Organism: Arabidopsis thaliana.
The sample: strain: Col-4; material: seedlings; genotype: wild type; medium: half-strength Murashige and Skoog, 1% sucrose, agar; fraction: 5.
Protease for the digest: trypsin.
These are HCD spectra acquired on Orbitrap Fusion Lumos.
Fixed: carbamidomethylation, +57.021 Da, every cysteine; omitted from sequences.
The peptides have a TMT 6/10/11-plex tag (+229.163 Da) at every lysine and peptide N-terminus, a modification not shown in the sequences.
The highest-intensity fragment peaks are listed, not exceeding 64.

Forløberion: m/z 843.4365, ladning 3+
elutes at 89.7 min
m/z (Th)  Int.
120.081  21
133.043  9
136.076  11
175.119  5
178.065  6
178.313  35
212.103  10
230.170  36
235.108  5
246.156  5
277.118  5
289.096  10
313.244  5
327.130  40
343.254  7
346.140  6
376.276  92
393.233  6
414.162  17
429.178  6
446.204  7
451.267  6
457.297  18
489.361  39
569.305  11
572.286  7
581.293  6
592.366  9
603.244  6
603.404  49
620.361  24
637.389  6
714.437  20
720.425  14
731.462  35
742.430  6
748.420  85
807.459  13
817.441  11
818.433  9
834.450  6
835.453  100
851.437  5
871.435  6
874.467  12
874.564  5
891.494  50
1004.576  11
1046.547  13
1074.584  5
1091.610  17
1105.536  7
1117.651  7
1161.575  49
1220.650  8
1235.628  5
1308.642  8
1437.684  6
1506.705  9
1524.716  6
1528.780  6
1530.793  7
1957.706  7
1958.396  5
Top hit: LNYQSPNDFESLCQNLK
Match probability: 99%
Modified residues: only the fixed ones | Chemical formula: C105[13C]8H176N26[15N]2O35S | Calculated mass: 2527.2783 Da | Error: +3.7 ppm | Share of listed intensity explained: 82% | Bond coverage: 15 of 16 | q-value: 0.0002 | Neutral mass: 2527.288 Da | Stretches of unproven order: P6-N7
Interpreted peaks: F immonium 120.081, C(cam) immonium 133.043, Y immonium 136.076, PN internal 212.103, cleaved tag 230.170, FE internal 277.118, CQ internal 289.096, PND internal 327.130, b1 343.254, y1 376.276, SPND internal 414.162, b2 457.297, y2 489.361, a3 592.366, PNDFE internal 603.244, y3 603.404, b3 620.361, y4-17 714.437, a4 720.425, y4 731.462, b4 748.420, a5 807.459, b5-18 817.441, b5-17 818.433, b5 835.453, y5-17 874.467, y5 891.494, y6 1004.576, b7 1046.547, y7-17 1074.584, y7 1091.610, b8 1161.575, y8 1220.650, b9 1308.642, b10 1437.684, b11-18 1506.705, b11 1524.716